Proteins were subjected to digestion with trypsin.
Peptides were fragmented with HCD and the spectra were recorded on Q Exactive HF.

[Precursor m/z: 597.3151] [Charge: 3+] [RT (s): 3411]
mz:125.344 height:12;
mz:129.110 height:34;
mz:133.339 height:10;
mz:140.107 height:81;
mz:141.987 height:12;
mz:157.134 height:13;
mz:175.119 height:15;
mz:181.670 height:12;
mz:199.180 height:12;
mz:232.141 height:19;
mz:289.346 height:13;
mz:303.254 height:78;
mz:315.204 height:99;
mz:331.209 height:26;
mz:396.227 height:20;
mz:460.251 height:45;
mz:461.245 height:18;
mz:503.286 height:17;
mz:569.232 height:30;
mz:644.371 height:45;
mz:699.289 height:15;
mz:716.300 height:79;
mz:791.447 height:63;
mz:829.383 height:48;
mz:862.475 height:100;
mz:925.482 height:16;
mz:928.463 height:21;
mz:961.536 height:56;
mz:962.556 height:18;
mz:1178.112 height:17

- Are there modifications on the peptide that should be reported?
  Yes, this peptide has propionylation on K11.

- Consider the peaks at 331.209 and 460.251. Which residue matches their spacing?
  A gap of 129.042 fits glutamate (E), residue mass 129.043.

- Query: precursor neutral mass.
  Using (m/z − 1.00728) × 3, the mass is 1788.923 Da.

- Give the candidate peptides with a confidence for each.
  THSDQFLVAFK[Propionyl]EVGR
Est. probability: 90%

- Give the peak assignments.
  175.119 [y(1)+], 232.141 [y(2)+], 331.209 [y(3)+], 460.251 [y(4)+], 644.371 [y(5)+], 791.447 [y(6)+], 396.227 [y(6)++], 862.475 [y(7)+], 961.536 [y(8)+], 569.232 [b(5)+], 716.300 [b(6)+], 829.383 [b(7)+], 928.463 [b(8)+]